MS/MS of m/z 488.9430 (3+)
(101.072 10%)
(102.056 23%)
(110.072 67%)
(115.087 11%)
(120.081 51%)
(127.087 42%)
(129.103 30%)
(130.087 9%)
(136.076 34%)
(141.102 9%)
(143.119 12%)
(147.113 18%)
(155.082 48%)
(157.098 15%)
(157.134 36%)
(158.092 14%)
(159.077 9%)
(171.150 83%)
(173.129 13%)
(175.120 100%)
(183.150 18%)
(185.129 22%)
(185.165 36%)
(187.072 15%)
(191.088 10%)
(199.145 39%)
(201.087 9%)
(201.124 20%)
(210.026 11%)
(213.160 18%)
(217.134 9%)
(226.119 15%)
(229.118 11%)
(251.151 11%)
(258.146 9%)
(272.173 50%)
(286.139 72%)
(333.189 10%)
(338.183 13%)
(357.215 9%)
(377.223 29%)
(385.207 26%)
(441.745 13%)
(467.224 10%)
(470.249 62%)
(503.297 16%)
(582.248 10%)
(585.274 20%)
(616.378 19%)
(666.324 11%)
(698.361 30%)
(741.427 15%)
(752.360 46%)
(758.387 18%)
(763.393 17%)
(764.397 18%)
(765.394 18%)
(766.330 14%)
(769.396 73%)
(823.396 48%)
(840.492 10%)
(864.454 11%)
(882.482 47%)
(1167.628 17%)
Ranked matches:
  VVVGEVIALDHSAR (99%)
Mods: none; Elemental formula: C64H109N19O20; Calculated monoisotopic mass: 1463.8096 Da; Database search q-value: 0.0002; Order taken from the database: V3-V6, S12-A13
Identified fragments: 102.056 -> immonium E, 110.072 -> immonium H, 129.103 -> VG-CO internal, 157.098 -> VG internal, 157.134 -> IA-CO internal, 158.092 -> y1-NH3, 159.077 -> SA internal, 171.150 -> a2, 175.120 -> y1, 185.129 -> IA internal, 185.165 -> VI-CO internal, 187.072 -> GE internal, 199.145 -> b2, 201.124 -> EV-CO internal, 213.160 -> VI internal, 229.118 -> EV internal, 286.139 -> VGE internal, 333.189 -> y3, 385.207 -> y7²⁺, 441.745 -> y8²⁺, 470.249 -> y4, 585.274 -> y5, 698.361 -> y6, 769.396 -> y7, 882.482 -> y8

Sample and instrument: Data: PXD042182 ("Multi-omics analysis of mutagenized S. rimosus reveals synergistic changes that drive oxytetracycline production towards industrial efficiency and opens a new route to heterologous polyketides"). Organism of origin: Streptomyces rimosus subsp. rimosus. Conditions of this sample: material: cells. The sample was digested using trypsin. Recorded on Q Exactive HF. The software merged each recognised isotope cluster into one peak at charge 1.